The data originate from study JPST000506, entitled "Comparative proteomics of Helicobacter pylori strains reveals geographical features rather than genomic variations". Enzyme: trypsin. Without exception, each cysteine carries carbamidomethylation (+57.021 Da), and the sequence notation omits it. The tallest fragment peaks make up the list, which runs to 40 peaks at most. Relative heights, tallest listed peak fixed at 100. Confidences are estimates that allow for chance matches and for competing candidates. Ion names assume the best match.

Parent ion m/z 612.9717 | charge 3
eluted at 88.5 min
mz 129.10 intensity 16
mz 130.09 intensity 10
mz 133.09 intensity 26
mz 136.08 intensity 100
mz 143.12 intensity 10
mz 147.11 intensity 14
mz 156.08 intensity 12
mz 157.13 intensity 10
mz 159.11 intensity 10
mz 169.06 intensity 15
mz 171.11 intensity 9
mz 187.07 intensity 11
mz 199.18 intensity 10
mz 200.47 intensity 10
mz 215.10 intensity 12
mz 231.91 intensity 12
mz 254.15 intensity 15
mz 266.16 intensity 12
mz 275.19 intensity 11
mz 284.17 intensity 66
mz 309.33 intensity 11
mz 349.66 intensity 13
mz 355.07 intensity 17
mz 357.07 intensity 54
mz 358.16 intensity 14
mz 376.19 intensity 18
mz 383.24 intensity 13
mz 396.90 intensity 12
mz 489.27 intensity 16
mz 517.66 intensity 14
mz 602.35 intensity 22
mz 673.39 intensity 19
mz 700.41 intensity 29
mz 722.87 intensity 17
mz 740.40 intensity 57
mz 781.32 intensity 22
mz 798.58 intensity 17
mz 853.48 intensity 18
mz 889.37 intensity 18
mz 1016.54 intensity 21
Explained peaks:
129.10: y1-18
130.09: y1-17
136.08: imm Y
147.11: y1
169.06: b2-18
187.07: b2
266.16: y2-18
284.17: y2
383.24: y3
740.40: y6
853.48: y7
1016.54: y8
Call: EGLGSVDYYIN[Deamidated]ELVHK
Posterior probability: 85%
Runners-up: anything else - 15%
Mods: deamidation on N11
Molecular formula: C83H125N19O28
Calculated mass: 1835.8941 Da
Error: -0.5 ppm
Share of listed intensity explained: 44%
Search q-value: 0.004
Source protein: Superoxide dismutase [Fe] (sodB, P43312)
Measured neutral mass: 1835.893 Da
Order not fixed by the main ion series: E1-G2, L3-Y8, N11-L13